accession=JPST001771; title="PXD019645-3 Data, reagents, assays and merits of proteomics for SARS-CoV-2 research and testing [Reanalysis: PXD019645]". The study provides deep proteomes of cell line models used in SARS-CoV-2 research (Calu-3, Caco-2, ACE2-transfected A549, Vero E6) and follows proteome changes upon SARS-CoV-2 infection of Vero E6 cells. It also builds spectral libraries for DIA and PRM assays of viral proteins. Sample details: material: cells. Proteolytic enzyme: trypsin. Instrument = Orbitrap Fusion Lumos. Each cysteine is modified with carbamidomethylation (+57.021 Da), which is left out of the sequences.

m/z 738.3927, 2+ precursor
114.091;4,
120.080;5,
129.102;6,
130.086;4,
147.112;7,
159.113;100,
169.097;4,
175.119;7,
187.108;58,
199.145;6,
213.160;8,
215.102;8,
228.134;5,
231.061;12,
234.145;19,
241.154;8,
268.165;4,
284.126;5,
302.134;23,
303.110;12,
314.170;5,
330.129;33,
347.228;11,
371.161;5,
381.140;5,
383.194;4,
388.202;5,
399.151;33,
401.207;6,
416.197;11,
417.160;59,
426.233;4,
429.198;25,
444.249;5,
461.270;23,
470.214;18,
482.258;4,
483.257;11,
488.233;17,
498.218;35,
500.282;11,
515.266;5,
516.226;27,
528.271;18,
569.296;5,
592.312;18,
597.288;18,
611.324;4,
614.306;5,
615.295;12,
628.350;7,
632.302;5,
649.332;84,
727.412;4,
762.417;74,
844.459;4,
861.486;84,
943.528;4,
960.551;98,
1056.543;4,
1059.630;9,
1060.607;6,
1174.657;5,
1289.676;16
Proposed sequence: SVDDVVVLGMNLSK
Chance of being right: 0.99
Competing matches: nothing close
Mods: none
Monoisotopic mass: 1474.7701 Da
Matched intensity: 86%
Backbone bonds with an ion: 12 of 13
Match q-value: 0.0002
Order not fixed by the main ion series: S1-V2
Interpreted peaks: 147.112: y1, 234.145: y2, 347.228: y3, 461.270: y4, 592.312: y5, 649.332: y6, 762.417: y7, 861.486: y8, 960.551: y9, 1059.630: y10, 1174.657: y11, 1289.676: y12, 187.108: b2, 302.134: b3, 417.160: b4, 516.226: b5, 615.295: b6, 129.102: y1-H2O, 130.086: y1-NH3, 444.249: y4-NH3, 632.302: y6-NH3, 844.459: y8-NH3, 943.528: y9-NH3, 169.097: b2-H2O, 284.126: b3-H2O, 399.151: b4-H2O, 498.218: b5-H2O, 597.288: b6-H2O, 159.113: a2, 488.233: a5, 199.145: int VV, 213.160: int VL, 215.102: int VD, 228.134: int NL, 231.061: int DD, 303.110: int GMN, 314.170: int DVV, 330.129: int VDD, 416.197: int LGMN, 429.198: int VDDV